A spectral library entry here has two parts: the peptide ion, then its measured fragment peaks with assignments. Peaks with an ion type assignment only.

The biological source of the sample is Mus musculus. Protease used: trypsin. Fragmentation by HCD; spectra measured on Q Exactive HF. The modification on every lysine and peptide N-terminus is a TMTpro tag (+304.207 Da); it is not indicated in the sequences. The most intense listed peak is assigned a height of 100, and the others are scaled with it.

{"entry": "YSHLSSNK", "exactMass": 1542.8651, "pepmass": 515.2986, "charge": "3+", "peak_mz": [110.0721,136.0764,197.1042,225.0994,251.1512,305.2149,337.6841,346.6894,440.2840,446.7489,451.3219,468.2796,527.3174,537.3019,555.3124,565.3653,652.3986,664.3782,674.3633,692.3727,721.4209,739.4310,852.5159], "height": [100,2,3,3,2,11,14,28,5,4,13,27,7,17,81,12,18,13,5,28,3,30,5], "assignment": ["immonium H","immonium Y","int(SH-CO)","int(SH)","int(HL)","tag ion","b3-H2O^2+","b3^2+","a1","b5^2+","y1","b1","a2","b2-H2O","b2","y2","y3","a3","b3-H2O","b3","y4-H2O","y4","y5"]}
ID confidence: 99%

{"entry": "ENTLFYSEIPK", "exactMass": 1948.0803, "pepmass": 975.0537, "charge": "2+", "peak_mz": [136.0764,305.2159,434.2596,451.3225,548.3039,548.3754,621.3569,649.3516,734.4423,744.4279,762.4357,772.4903,881.5110,909.5053,1072.5642,1159.6041,1260.6498,1270.6345,1288.6425], "height": [14,10,13,16,13,100,4,25,11,4,33,3,4,29,17,9,3,11,16], "assignment": ["immonium Y","tag ion","b1","y1","b2","y2","a3","b3","a4","b4-H2O","b4","y4-H2O","a5","b5","b6","b7","a8","b8-H2O","b8"]}
ID confidence: 99%

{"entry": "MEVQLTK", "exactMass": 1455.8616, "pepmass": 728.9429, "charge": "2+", "peak_mz": [305.2149,408.2621,436.2566,451.3219,537.3056,552.3709,565.3005,636.3754,664.3695,665.4556,764.4337,775.5021,776.4880,792.4298,793.5133,892.5830,905.5122,988.5466,1006.5607,1021.6240], "height": [25,15,49,45,8,50,100,14,52,46,17,5,8,73,21,8,36,5,16,13], "assignment": ["tag ion","a1","b1","y1","a2","y2","b2","a3","b3","y3","a4","y4-H2O","y4-NH3","b4","y4","y5","b5","b6-H2O","b6","y6"]}
ID confidence: 99%